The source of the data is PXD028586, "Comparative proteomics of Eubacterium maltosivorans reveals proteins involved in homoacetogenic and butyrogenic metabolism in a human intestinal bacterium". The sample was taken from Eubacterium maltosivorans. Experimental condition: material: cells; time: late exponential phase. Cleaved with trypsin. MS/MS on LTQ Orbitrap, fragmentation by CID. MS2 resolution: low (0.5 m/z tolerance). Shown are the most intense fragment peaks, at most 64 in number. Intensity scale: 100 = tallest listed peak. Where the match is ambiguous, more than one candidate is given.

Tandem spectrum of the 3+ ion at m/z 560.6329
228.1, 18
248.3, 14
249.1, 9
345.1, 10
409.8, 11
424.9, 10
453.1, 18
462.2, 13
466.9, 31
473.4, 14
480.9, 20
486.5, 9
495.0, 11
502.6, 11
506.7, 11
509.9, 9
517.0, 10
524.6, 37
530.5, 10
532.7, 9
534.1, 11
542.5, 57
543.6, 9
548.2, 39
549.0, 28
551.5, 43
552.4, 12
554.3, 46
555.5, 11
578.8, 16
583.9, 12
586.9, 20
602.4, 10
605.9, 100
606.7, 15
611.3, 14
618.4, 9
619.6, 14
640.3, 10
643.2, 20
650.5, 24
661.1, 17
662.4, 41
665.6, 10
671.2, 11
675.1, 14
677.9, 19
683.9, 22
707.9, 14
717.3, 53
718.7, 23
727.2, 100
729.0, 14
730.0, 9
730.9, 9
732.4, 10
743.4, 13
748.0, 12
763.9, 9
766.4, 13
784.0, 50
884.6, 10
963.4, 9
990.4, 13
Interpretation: LNELYDNKLTLDTK (99%)
Modified residues: none | Elemental formula: C74H122N18O26 | Mass error: -0.5 ppm | Intensity explained: 36% | Backbone bonds with an ion: 9 of 13 | From protein: ATPase (CPZ25_004460, A0A4V1GLQ5) | Location: 82-95
Peak assignments: y2 +TK 248.3, y7++ 409.8, y8++ +N 466.9, y9++ +D 524.6, y10++ +Y 605.9, y11++ +L 662.4, y12++ +E 727.2, y13++ +N 784.0, b2 +LN 228.1, b8 990.4, b12++ 717.3